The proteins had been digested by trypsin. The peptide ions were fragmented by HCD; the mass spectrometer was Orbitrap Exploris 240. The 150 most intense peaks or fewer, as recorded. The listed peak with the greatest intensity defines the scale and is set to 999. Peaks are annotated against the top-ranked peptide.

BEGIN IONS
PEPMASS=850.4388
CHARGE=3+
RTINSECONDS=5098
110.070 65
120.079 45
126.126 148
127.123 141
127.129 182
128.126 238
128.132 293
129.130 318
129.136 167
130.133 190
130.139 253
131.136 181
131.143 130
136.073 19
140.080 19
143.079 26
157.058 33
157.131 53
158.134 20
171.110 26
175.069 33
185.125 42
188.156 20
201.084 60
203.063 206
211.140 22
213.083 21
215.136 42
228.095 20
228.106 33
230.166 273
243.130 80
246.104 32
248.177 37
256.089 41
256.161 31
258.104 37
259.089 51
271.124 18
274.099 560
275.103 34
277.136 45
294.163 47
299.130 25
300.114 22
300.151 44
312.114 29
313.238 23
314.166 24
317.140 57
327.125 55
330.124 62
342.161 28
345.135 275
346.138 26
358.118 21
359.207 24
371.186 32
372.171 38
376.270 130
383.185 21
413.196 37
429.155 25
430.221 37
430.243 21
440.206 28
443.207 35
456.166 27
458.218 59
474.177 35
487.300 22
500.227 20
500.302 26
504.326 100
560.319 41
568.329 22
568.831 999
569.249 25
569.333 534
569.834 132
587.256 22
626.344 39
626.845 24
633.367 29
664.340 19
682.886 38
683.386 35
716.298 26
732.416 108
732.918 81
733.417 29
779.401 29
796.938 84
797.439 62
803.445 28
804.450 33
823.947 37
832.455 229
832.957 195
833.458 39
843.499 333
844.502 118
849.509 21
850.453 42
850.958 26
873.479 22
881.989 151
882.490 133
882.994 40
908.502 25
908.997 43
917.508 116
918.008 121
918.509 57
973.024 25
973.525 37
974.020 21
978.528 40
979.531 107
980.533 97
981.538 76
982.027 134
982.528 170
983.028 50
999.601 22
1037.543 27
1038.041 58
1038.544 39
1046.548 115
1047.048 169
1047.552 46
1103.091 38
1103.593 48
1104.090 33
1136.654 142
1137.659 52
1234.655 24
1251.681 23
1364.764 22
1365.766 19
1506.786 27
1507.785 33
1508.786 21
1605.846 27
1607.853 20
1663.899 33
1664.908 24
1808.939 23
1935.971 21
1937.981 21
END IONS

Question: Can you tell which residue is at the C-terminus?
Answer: K = lysine.

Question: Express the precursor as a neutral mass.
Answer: First m/z − 1.00728, then × 3: 2548.295 Da.

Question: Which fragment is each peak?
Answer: y1 +K(tmt) (376.270), y2 +Q (504.326), y3 +E (633.367), y5 +PI (843.499), y6 +R (999.601), y6++ (500.302), y7 +H (1136.654), y7++ (568.831), y8 +D (1251.681), y8++ (626.344), y9 +L (1364.764), y9++ (682.886), y10++ +V (732.416), y11++ +E (796.938), y12 +A (1663.899), y12++ (832.455), y13++ +V (881.989), y14++ +A (917.508), y15++ +E (982.027), y16++ +E (1046.548), y17++ +L (1103.091), b2 +SD (203.063), b3 +A (274.099), b4 +A (345.135), b5 +L (458.218), b6 +E (587.256), b7 +E (716.298), y2-NH3 (487.300), y7-NH3++ (560.319), y8-NH3 (1234.655), y12-NH3++ (823.947), y13-NH3++ (873.479), y14-H2O++ (908.502), y14-NH3++ (908.997), y15-H2O++ (973.024), y16-H2O++ (1037.543), y16-NH3++ (1038.041), b3-H2O (256.089), b4-H2O (327.125), b5-H2O (440.206), b6-H2O (569.249), a2 (175.069), a3 (246.104), a4 (317.140), a5 (430.221), internal AA (143.079), internal AL-CO (157.131), internal AV (171.110), internal AL (185.125), internal EA (201.084), internal PI (211.140), internal LE-CO (215.136), internal LE (243.130), internal AAL (256.161), internal EQ (258.104), internal EE (259.089), internal HR (294.163), internal EAV (300.151), internal EEA-H2O (312.114), internal ALE (314.166), internal EEA (330.124), internal IEQ (371.186), internal LEE (372.171), internal ALEE (443.207), Imm-H (110.070), whole tag (230.166), reporter (126.126), reporter (127.123), reporter (127.129), reporter (128.126), reporter (128.132), reporter (129.130), reporter (129.136), reporter (130.133), reporter (130.139), reporter (131.136), reporter (131.143), b3 isotope (275.103), b4 isotope (346.138), y7++ isotope (569.333), y7++ 2nd isotope (569.834), y8++ isotope (626.845), y9++ isotope (683.386), y10++ isotope (732.918), y10++ 2nd isotope (733.417), y11++ isotope (797.439), y12++ isotope (832.957), y12++ 2nd isotope (833.458), y5 isotope (844.502), y13++ isotope (882.490), y13++ 2nd isotope (882.994), y14++ isotope (918.008), y14++ 2nd isotope (918.509), y15-H2O++ isotope (973.525), y15-H2O++ 2nd isotope (974.020), y15++ isotope (982.528), y15++ 2nd isotope (983.028), y16-NH3++ isotope (1038.544), y16++ isotope (1047.048), y16++ 2nd isotope (1047.552), y17++ isotope (1103.593), y17++ 2nd isotope (1104.090), y7 isotope (1137.659), y9 isotope (1365.766), y12 isotope (1664.908)

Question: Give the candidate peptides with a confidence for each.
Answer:
1. SDAALEEAVAEVLDHRPIEQK(tmt)	firm, 99%

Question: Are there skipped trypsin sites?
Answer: Missed cleavages: none.

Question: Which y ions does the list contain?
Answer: y1, y2, y3, y5, y6, y7, y8, y9, y10, y11, y12, y13, y14, y15, y16 and y17.

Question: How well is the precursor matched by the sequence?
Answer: Theoretical m/z 850.4518; mass error -15.3 ppm.

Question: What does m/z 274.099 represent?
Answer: That peak, m/z 274.099, is b3: the first 3 residues (SDA), charge 1+.